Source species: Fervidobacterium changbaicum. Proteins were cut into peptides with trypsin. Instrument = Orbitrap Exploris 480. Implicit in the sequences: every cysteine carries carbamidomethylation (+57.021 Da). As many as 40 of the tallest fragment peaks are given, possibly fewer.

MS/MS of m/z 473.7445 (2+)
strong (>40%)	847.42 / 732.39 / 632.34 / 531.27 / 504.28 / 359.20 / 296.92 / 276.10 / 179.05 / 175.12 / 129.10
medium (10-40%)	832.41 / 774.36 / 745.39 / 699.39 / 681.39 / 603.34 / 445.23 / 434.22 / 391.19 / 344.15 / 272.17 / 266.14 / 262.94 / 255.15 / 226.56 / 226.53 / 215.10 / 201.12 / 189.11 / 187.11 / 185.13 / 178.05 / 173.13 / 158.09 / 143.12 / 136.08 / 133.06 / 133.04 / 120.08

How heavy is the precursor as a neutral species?
Multiplying (m/z − 1.00728) by 2 gives a neutral mass of 945.474 Da.

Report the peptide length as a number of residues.
It contains 8 residues.

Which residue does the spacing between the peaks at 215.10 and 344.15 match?
For a gap of 129.05, the match is glutamate (E), with residue mass 129.04.

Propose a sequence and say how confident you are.
VDEVITDR, probability 99%

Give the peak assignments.
158.09 y_1-NH3 | 175.12 y_1 | 187.11 a_2 | 215.10 b_2 | 344.15 b_3 | 391.19 y_3 | 504.28 y_4 | 603.34 y_5 | 732.39 y_6 | 847.42 y_7

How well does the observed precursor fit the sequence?
That is an error of -2.4 ppm, since the calculated m/z is 473.7456.

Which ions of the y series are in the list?
y1, y3, y4, y5, y6 and y7.

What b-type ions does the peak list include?
b2 and b3.